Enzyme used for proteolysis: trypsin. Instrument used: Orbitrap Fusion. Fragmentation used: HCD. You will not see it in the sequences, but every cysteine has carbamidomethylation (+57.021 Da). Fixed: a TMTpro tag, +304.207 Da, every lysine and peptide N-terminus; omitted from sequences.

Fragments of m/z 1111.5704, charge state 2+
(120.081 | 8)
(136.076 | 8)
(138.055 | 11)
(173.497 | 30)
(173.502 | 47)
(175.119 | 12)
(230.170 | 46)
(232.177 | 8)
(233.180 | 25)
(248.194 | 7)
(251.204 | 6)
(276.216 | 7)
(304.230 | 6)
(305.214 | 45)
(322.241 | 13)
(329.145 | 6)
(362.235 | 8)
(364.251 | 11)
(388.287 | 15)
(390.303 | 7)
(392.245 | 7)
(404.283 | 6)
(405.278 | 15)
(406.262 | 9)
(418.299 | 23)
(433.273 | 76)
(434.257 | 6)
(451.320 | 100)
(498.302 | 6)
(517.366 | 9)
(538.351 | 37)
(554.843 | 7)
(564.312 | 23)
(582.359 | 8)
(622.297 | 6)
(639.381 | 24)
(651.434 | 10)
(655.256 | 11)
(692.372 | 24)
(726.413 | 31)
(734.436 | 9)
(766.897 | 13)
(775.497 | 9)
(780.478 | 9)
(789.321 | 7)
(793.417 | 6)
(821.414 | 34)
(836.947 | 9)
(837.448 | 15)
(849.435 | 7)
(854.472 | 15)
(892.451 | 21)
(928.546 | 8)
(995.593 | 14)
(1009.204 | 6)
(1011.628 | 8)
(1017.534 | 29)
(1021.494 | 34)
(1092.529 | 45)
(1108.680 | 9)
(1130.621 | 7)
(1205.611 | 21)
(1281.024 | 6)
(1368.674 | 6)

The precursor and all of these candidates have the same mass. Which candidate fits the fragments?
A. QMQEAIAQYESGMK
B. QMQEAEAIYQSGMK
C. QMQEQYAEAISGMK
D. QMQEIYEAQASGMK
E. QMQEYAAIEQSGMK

Choice B (QMQEAEAIYQSGMK).

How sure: firm, 99%
Ion assignments:
451.320: y1+
582.359: y2+
639.381: y3+
726.413: y4+
854.472: y5+
1017.534: y6+
1130.621: y7+
433.273: b1+
564.312: b2+
692.372: b3+
821.414: b4+
892.451: b5+
1021.494: b6+
1092.529: b7+
1205.611: b8+
1368.674: b9+
837.448: y5-NH3+
405.278: a1+
793.417: a4+
329.145: QEA internal
136.076: imm Y
305.214: intact tag